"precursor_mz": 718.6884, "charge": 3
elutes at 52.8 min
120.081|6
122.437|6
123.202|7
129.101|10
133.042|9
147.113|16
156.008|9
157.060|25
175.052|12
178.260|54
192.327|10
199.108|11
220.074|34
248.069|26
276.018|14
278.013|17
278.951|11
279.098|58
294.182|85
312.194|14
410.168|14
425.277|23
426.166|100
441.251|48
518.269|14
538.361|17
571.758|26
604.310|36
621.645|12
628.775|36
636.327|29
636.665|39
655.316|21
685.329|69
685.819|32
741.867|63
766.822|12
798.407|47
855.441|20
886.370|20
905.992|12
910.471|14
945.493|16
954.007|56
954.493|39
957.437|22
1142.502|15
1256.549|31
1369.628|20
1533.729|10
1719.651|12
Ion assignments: 294.182 PTL-18 internal, 685.329 y13^2+, 741.867 y14^2+, 954.007 y18^2+, 798.407 y15^2+, 628.775 y12^2+, 220.074 a2, 1256.549 y12, 248.069 b2, 571.758 y11^2+, 425.277 PTLL internal, 957.437 y9, 655.316 y6, 1369.628 y13, 538.361 PTLLL internal, 945.493 y18-17^2+, 1142.502 y11, 518.269 y5, 312.194 PTL internal, 133.042 a1
Best candidate: C(cam)SPTLLLLNGQAAC(cam)HSAQGR
Assignment confidence: probable, 90%
Next best: -
Error: -1.7 ppm; Bonds covered: 9 of 19; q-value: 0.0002; From protein: Coatomer subunit epsilon (Cope, O89079); Position in protein: 212-231; Taxon: Mus musculus; Precursor neutral mass: 2153.043 Da

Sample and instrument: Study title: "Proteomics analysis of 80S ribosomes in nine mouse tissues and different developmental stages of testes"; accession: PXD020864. The sample derives from Mus musculus. Experimental condition: material: testis; time: 4 weeks postnatal; extract: 80S ribosome (monosome) proteins. The peptides come from proteins digested with trypsin. MS instrument: Orbitrap Fusion Lumos | fragmentation: HCD.